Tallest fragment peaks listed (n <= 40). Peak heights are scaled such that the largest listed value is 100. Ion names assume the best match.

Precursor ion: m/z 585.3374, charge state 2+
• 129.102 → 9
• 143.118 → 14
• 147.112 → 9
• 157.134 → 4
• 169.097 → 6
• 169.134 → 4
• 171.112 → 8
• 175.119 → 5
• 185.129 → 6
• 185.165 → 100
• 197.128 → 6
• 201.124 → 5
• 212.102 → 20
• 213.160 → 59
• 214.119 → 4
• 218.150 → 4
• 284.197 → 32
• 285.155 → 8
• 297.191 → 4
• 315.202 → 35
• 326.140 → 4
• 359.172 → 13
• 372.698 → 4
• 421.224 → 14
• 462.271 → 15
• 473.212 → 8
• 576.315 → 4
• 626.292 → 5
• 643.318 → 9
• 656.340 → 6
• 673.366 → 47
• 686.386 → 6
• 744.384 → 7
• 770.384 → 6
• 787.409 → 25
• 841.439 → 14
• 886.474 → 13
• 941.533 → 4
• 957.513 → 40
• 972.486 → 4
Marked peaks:
- y1 +K, 147.112
- y2 +A, 218.150
- y3 +P, 315.202
- y4 +F, 462.271
- y5 +N, 576.315
- y6 +P, 673.366
- y7 +N, 787.409
- y8 +V, 886.474
- y9 +A, 957.513
- b2 +VI, 213.160
- b3 +A, 284.197
- y1-H2O, 129.102
- y2-NH3, 201.124
- y3-H2O, 297.191
- y6-NH3, 656.340
- y7-NH3, 770.384
- a2, 185.165
- int. AV-CO, 143.118
- int. IA-CO, 157.134
- int. PA, 169.097
- int. AV, 171.112
- int. IA, 185.129
- int. NP, 212.102
- int. VN, 214.119
- int. AVN, 285.155
- int. PNF, 359.172
- int. NPNF, 473.212
Peptide call: VIAVNPNFPAK
ID confidence: 0.99
Runners-up: none in contention
Molecular formula: C55H88N14O14
Error: -0.2 ppm
Share of listed intensity explained: 85%
Backbone bonds with an ion: 9 of 10
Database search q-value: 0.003
Protein: Extra-cytoplasmic Solute Receptor protein (bug, Q1LR19)
Protein positions: 129-139
Taxon: Cupriavidus metallidurans
Precursor neutral mass: 1168.660 Da
Residues whose order the peaks leave open: V1-I2

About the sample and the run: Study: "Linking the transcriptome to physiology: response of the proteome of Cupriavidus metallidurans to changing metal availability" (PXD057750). The biological material was derived from Cupriavidus metallidurans CH34. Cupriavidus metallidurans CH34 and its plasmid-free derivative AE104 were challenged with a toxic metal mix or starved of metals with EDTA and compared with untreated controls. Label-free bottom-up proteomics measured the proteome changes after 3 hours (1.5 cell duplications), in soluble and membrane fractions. The sample: medium: Tris-buffered mineral salt medium with sodium gluconate. The digest was prepared with trypsin. Acquisition details: instrument Orbitrap Exploris 480, fragmentation HCD.